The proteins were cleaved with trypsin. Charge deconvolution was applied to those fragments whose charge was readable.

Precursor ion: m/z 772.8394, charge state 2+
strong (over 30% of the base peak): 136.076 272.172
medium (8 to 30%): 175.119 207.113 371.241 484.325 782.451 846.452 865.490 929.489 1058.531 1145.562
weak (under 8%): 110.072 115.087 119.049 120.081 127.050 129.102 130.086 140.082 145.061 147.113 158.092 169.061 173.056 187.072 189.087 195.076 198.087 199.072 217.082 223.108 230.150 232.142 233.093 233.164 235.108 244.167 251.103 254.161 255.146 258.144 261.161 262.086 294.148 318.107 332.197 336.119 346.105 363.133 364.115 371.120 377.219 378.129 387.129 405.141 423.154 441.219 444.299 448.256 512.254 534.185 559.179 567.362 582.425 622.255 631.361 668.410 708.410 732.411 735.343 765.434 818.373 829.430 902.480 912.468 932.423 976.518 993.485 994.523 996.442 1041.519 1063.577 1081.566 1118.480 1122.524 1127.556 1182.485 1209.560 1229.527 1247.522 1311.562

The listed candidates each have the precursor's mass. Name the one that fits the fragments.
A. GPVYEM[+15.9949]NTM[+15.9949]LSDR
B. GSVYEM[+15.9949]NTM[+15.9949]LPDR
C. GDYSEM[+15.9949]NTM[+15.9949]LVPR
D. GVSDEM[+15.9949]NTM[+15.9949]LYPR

C, sequence GDYSEM[+15.9949]NTM[+15.9949]LVPR.

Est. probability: 99%
Peak assignments:
136.076,immonium Y
145.061,a2
158.092,y1-NH3
173.056,b2
175.119,y1
189.087,int SE-CO
199.072,int SE-H2O
217.082,int SE
223.108,int YS-CO
233.093,int YS-H2O
251.103,int YS
254.161,y2-H2O
255.146,y2-NH3
262.086,int M[+15.9949]N
272.172,y2
318.107,b3-H2O
336.119,b3
346.105,int SEM[+15.9949]-H2O
363.133,int M[+15.9949]NT
364.115,int SEM[+15.9949]
371.241,y3
405.141,b4-H2O
423.154,b4
484.325,y4
534.185,b5-H2O
567.362,y5-CH4SO
631.361,y5
668.410,y6-CH4SO
732.411,y6
782.451,y7-CH4SO
829.430,y7-NH3
846.452,y7
929.489,y8-CH4SO
993.485,y8
1058.531,y9-CH4SO
1122.524,y9
1145.562,y10-CH4SO
1209.560,y10